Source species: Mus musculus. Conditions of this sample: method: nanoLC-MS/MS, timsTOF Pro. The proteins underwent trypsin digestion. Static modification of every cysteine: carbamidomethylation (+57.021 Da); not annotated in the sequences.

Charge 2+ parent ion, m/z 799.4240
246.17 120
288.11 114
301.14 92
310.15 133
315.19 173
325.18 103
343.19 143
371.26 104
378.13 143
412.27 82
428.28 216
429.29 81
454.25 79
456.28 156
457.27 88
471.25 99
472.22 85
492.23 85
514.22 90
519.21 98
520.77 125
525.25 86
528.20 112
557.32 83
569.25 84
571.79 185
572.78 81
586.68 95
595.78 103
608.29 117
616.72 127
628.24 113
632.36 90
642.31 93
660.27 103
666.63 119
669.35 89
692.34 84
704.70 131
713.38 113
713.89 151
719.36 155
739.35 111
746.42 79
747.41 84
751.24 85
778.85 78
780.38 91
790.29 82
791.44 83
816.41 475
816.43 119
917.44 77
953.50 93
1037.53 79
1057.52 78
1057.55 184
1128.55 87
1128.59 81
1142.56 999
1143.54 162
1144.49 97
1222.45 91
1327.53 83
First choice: TALGLPQTPQVEDTK (90%)
Monoisotopic mass: 1596.8359 Da; Error: -1.5 ppm; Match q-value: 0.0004; Protein: Fibrous sheath-interacting protein 2 (Fsip2, A2ARZ3); Residues: 2721-2735; Observed mass: 1596.833 Da; Stretches of unproven order: T1-A2, L3-G4, P6-T8, Q10-V11, E12-K15
Identified fragments: b4 at 343.19, b5 at 456.28, y4 at 492.23, int PQVED at 569.25, y10^2 at 571.79, y13^2 at 713.38, y13^2+i at 713.89, y6 at 719.36, y7 at 816.41, y10 at 1142.56